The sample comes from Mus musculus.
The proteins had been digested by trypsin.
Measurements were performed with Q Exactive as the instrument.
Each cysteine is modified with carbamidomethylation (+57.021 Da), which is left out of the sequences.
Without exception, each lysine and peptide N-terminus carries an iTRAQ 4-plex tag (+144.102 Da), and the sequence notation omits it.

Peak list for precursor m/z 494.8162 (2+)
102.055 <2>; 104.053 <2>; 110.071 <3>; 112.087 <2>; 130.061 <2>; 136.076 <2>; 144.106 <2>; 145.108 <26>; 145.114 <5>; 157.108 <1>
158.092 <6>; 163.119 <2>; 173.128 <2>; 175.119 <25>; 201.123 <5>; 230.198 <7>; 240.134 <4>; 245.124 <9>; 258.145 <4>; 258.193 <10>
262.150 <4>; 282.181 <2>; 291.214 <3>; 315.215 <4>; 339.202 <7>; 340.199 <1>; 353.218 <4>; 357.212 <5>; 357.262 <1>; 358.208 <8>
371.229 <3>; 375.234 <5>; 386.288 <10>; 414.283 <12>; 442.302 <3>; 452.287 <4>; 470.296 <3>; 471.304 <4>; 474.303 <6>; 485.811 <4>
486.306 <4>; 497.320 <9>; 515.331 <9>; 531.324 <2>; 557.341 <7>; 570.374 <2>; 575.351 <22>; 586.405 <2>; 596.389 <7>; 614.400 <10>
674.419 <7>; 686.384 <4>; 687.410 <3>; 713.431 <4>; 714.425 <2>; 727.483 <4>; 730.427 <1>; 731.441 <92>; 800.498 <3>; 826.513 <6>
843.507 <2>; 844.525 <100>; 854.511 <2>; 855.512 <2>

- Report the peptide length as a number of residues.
  Residues: 8.

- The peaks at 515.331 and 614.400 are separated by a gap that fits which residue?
  Taking the difference yields 99.069, in agreement with valine (V), residue mass 99.068.

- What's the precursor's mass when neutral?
  Subtract 1.00728 from the m/z and multiply the result by 2: 987.618 Da.

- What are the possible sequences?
  IGVTVLSR, probability 0.99

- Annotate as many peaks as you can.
  112.087 Imm-R-17 | 145.108 tag ion | 157.108 y1-18 | 158.092 y1-17 | 173.128 internal-VT-28 | 175.119 y1 | 201.123 internal-VT | 230.198 a1 | 240.134 internal-GVT-18 | 245.124 y2-17 | 258.145 internal-GVT | 258.193 b1 | 262.150 y2 | 315.215 b2 | 357.212 internal-GVTV | 358.208 y3-17 | 375.234 y3 | 386.288 a3 | 414.283 b3 | 474.303 y4 | 485.811 prec-18(2+) | 486.306 prec-17(2+) | 497.320 b4-18 | 515.331 b4 | 557.341 y5-18 | 575.351 y5 | 586.405 a5 | 596.389 b5-18 | 614.400 b5 | 674.419 y6 | 713.431 y7-18 | 727.483 b6 | 731.441 y7

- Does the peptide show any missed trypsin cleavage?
  There are none.